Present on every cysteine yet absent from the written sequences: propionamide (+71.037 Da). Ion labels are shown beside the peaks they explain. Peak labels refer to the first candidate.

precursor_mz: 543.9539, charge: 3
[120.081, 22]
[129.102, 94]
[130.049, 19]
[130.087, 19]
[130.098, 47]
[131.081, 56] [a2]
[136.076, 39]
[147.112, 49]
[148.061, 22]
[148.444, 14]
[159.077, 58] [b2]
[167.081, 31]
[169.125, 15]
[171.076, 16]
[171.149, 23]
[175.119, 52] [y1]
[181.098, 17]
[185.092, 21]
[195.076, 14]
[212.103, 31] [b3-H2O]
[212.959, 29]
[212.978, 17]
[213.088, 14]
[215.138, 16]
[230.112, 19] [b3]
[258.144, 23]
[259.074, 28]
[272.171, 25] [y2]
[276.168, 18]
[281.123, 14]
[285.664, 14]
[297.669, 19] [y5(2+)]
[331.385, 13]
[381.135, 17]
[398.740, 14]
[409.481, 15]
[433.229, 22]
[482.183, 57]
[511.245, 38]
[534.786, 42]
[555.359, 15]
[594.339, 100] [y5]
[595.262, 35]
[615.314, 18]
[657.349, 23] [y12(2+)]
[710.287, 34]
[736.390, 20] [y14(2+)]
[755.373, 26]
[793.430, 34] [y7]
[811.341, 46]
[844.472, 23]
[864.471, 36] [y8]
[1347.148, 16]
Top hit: ASASALQHAAQPPQPR
Probability: 99%
Chemical formula: C69H112N24O22
Theoretical neutral mass: 1628.8383 Da
Error: +1.0 ppm
Matched intensity: 31%
Bond coverage: 8 of 15
Organism: Bos taurus
Precursor neutral mass: 1628.840 Da
Order taken from the database: A1-S2, A5-H8, A10-Q11, P12-Q14

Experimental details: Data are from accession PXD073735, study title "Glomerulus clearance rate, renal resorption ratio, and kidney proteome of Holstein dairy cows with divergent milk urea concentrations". The origin of the sample is Bos taurus. Proteolysis: trypsin. Instrument used: Q Exactive HF.